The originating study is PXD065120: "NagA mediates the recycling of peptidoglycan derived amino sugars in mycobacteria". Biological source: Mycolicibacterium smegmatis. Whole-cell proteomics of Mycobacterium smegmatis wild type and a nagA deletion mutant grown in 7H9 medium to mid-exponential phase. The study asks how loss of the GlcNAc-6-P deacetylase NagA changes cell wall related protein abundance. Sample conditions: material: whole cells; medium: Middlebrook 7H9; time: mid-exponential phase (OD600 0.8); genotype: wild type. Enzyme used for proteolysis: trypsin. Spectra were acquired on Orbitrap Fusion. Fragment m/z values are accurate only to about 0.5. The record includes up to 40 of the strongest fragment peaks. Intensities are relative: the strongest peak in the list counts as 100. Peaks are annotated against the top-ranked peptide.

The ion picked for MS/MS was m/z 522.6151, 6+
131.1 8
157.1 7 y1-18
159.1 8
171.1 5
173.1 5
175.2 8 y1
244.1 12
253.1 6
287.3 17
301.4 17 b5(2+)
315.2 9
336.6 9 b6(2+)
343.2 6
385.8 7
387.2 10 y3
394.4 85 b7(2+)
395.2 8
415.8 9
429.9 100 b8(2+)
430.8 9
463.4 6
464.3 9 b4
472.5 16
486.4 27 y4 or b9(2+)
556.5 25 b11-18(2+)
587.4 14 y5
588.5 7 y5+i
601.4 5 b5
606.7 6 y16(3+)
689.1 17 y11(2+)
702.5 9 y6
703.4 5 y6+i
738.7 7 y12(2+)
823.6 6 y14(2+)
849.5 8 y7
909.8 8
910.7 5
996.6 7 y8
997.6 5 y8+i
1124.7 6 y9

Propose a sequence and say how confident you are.
RVHAHADAIASALGDAVVHDKFFDTVLVR
Confidence: 99%